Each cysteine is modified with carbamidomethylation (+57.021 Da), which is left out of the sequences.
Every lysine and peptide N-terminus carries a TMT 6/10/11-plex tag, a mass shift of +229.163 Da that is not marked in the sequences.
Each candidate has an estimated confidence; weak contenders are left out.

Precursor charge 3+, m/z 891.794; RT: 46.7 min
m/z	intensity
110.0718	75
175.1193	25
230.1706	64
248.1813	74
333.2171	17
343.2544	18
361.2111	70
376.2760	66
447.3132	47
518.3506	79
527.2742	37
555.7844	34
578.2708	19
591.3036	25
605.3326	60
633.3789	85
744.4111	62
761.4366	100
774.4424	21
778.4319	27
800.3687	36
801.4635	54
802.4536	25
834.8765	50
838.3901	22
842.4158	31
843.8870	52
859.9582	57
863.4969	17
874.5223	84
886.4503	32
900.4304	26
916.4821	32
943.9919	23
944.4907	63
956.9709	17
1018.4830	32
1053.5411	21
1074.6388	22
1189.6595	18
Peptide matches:
#1 MPFPVN(+0.98)HGASSEDSLLQDAAK: almost certain
Chemical formula: C111[13C]8H187N27[15N]2O38S | Theoretical neutral mass: 2672.3522 Da | Explained intensity: 69% | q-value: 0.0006 | Source protein: Ubiquitin carboxyl-terminal hydrolase isozyme L1 (Uchl1, Q00981) | Location: 179-199 | Observed mass: 2672.360 Da | Residues the ladder does not order: P2-F3, P4-N6, S10-E12
Matched peaks:
110.0718	75	immonium H
175.1193	25	?
230.1706	64	whole tag
248.1813	74	?
333.2171	17	a1
343.2544	18	?
361.2111	70	b1
376.2760	66	y1
447.3132	47	y2
518.3506	79	y3
527.2742	37	b7++
555.7844	34	b8++
578.2708	19	?
591.3036	25	b9++
605.3326	60	b3
633.3789	85	y4
744.4111	62	y5-NH3
761.4366	100	y5
774.4424	21	?
778.4319	27	?
800.3687	36	b13++
801.4635	54	?
802.4536	25	?
834.8765	50	b14-H2O++
838.3901	22	?
842.4158	31	?
843.8870	52	b14++
859.9582	57	?
863.4969	17	?
874.5223	84	y6
886.4503	32	?
900.4304	26	b15++
916.4821	32	b6
943.9919	23	?
944.4907	63	?
956.9709	17	b16++
1018.4830	32	?
1053.5411	21	b7
1074.6388	22	y8
1189.6595	18	y9

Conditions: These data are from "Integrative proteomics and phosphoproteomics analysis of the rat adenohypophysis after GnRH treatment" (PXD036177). The sample was sourced from Rattus norvegicus. Recorded for this sample: material: adenohypophysis; multiplexed conditions: negative control and GnRH (gonadorelin) treated. Digested with trypsin. Fragment spectra were generated by HCD and measured on Q Exactive HF.